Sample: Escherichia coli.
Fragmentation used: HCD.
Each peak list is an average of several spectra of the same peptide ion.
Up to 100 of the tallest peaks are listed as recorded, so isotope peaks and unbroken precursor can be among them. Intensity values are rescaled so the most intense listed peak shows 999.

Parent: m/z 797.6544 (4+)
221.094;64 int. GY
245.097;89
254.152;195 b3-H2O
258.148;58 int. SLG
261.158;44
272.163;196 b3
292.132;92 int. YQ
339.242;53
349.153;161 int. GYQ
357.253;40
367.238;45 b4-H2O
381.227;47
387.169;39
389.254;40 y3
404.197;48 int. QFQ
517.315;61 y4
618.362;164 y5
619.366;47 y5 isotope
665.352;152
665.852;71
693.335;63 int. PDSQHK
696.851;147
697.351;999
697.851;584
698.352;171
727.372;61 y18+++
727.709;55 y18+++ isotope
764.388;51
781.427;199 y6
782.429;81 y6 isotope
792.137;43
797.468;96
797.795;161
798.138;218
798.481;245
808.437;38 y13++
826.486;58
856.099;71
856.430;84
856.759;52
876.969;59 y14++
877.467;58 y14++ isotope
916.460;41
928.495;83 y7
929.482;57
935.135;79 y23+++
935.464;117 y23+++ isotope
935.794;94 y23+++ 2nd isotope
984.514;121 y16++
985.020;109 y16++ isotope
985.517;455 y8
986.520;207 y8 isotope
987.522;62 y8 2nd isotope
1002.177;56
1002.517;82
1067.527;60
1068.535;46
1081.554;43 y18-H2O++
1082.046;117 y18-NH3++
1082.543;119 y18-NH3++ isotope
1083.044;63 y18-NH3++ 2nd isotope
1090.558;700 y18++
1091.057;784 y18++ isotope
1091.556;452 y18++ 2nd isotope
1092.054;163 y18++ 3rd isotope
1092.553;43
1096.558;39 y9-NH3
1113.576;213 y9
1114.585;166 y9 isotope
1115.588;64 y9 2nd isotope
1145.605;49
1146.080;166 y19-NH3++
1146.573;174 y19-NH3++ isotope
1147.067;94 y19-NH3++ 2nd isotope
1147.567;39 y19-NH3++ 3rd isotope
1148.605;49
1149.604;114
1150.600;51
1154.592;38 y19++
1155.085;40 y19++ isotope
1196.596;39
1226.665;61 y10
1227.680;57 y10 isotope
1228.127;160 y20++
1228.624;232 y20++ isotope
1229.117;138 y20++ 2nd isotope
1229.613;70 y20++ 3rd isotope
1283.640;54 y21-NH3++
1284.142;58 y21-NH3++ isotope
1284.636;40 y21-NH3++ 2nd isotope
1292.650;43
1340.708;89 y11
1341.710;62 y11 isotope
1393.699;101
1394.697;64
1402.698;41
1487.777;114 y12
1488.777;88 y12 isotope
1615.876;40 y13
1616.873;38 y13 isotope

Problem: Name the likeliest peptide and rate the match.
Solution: {"LASLGYQFQPDSQHKFNIQGFYTQTLR": 0.99}